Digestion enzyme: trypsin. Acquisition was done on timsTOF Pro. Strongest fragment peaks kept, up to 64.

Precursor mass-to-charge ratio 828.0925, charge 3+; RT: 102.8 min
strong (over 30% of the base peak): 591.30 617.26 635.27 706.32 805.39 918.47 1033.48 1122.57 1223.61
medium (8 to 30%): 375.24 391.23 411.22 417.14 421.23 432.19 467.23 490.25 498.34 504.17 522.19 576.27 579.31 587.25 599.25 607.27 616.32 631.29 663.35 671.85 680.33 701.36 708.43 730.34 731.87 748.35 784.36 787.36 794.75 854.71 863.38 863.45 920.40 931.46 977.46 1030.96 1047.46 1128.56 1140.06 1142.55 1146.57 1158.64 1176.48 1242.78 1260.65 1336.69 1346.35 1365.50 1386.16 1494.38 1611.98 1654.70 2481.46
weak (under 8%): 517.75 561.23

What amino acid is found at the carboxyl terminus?
Lysine, K.

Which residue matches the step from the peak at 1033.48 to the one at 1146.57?
Gap of 113.09 observed, consistent with residue mass 113.08 for leucine or isoleucine (L/I).

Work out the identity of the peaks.
* 490.25 = y4+
* 591.30 = y5+ +T
* 706.32 = y6+ +D
* 805.39 = y7+ +V
* 918.47 = y8+ +I
* 1122.57 = y10+ +GF
* 1223.61 = y11+ +T
* 1336.69 = y12+ +L
* 522.19 = b5+
* 635.27 = b6+ +I
* 748.35 = b7+ +L
* 863.38 = b8+ +D
* 1033.48 = b10+ +IG
* 1146.57 = b11+ +L
* 417.14 = b4-H2O+
* 504.17 = b5-H2O+
* 617.26 = b6-H2O+
* 730.34 = b7-H2O+
* 1128.56 = b11-H2O+
* 607.27 = a6+

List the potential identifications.
DATM[+15.9949]SILDIGLLTGFIVDTDDLK
Confidence: firm, 99%

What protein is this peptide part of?
Alpha-macroglobulin receptor-binding domain-containing protein (A0A8C7W8R8, Oncorhynchus mykiss), residues 354 to 376; number of other genes with the same peptide: 7.